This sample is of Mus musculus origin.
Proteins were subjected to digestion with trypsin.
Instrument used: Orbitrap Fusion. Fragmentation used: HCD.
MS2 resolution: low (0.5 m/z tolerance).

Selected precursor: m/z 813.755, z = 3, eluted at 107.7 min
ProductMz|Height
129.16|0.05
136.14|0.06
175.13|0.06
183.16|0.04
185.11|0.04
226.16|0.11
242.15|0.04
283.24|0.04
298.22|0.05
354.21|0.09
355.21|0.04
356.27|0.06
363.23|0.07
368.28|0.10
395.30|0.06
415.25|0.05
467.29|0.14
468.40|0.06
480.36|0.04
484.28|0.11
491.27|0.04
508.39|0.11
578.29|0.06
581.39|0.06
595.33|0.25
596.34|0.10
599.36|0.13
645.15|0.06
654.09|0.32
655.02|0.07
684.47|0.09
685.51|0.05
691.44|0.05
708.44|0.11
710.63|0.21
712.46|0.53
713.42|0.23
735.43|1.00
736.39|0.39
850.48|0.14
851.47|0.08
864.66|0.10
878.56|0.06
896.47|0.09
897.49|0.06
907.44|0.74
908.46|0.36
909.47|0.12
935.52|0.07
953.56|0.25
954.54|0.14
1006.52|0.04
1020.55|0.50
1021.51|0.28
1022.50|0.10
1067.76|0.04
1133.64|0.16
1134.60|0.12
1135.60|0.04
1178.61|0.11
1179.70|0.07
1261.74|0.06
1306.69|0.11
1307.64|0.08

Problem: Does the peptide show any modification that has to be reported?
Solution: No.

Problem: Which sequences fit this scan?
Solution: IPSPIGFPSGPQQLLGDPFQGMR
Chance of being right: 99%

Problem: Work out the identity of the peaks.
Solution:
175.13	y1
183.16	a2
298.22	b3
363.23	y3
368.28	y6²⁺
395.30	b4
480.36	a5
491.27	y4
508.39	b5
654.09	b13²⁺
684.47	a7
710.63	b14²⁺
712.46	b7
713.42	b7+i
735.43	y6
736.39	y6+i
850.48	y7
851.47	y7+i
864.66	y16²⁺
878.56	b9-H2O
896.47	b9
897.49	b9+i
907.44	y8
908.46	y8+i
935.52	b10-H2O
953.56	b10
954.54	b10+i
1020.55	y9
1021.51	y9+i
1067.76	b21²⁺
1133.64	y10
1134.60	y10+i
1178.61	b12
1179.70	b12+i
1261.74	y11
1306.69	b13
1307.64	b13+i